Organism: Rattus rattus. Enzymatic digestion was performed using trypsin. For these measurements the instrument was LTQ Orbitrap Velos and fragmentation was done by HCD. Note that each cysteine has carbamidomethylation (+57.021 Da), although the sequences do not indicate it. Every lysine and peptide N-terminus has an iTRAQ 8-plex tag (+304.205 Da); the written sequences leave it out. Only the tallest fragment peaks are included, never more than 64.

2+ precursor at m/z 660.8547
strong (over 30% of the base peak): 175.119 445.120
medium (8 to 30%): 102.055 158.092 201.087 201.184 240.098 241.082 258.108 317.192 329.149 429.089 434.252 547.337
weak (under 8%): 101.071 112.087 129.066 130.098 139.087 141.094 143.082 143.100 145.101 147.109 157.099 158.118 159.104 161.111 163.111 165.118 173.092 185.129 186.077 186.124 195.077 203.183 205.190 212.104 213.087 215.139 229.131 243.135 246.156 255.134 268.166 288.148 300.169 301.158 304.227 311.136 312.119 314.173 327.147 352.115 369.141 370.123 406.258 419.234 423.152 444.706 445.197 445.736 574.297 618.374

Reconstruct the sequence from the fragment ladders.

The neutral mass calculated from the precursor m/z 660.8547 and charge 2+ is 1319.695 Da.

For the y series, read from the C-terminus and start from water plus a proton (19.018):
y1 175.119: +156.101 = R
y2 246.156: +71.037 = A
y3 317.192: +71.036 = A
y5 574.297: +257.105 = a gap that could be A + W, or E + Q
Interval from the last y ion to the full peptide (MH+): 746.41 = a gap that this step does not resolve

We read the b series from the N-terminus, starting from a proton (1.007):
b1 434.252: +433.245 = E with the terminal +304.21
b2 547.337: +113.085 = L/I
b3 618.374: +71.037 = A

From b 618.374, y 574.297 and the neutral mass: 129.04 = E

The steps fix ELAE<257.105>AAR, where a mass stands for residues that they leave open. I and L are not distinguished.

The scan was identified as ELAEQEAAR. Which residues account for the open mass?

257.105: QE, 257.101 by calculation
Total: 1319.699 Da calculated, 1319.695 Da from the precursor.

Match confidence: 99%
Annotation: imm. Q at 101.071 | imm. E at 102.055 | imm. R-NH3 at 112.087 | y1-NH3 at 158.092 | y1 at 175.119 | y2-NH3 at 229.131 | y2 at 246.156 | y3-NH3 at 300.169 | AEQ-H2O internal at 311.136 | LAE internal at 314.173 | y3 at 317.192 | AEQ internal at 329.149 | a1 at 406.258 | b1 at 434.252 | b2 at 547.337 | y5 at 574.297 | b3 at 618.374